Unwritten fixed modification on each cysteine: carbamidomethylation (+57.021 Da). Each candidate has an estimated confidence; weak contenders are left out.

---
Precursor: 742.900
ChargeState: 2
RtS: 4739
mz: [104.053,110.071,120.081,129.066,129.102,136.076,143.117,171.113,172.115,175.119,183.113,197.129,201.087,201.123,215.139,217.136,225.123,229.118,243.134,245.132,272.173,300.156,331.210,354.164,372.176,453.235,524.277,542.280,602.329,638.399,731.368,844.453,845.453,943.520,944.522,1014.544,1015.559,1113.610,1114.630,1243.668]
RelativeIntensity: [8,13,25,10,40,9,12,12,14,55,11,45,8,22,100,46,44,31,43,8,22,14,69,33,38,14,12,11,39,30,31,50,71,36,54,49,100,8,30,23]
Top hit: EIEVAVLEGVDGVR, firm
Modifications: none | Theoretical neutral mass: 1483.7882 Da | Explained intensity: 55% | Bonds covered: 9 of 13 | Neutral mass: 1483.785 Da | Order not shown by the fragments: E1-I2, G9-D11, G12-V13
Identified fragments: 175.119 y1, 331.210 y3, 602.329 y6, 731.368 y7, 844.453 y8, 943.520 y9, 1014.544 y10, 243.134 b2, 372.176 b3, 542.280 b5, 225.123 b2-18, 354.164 b3-18, 453.235 b4-18, 524.277 b5-18, 215.139 a2, 143.117 internal VA-28, 171.113 internal VA, 201.123 internal EV-28, 229.118 internal EV, 300.156 internal EVA

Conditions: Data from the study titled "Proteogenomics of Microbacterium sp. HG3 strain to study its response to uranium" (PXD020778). Sample species: Microbacterium sp. Recorded for this sample: strain: HG3. enzyme=trypsin. MS/MS acquired on Q Exactive HF.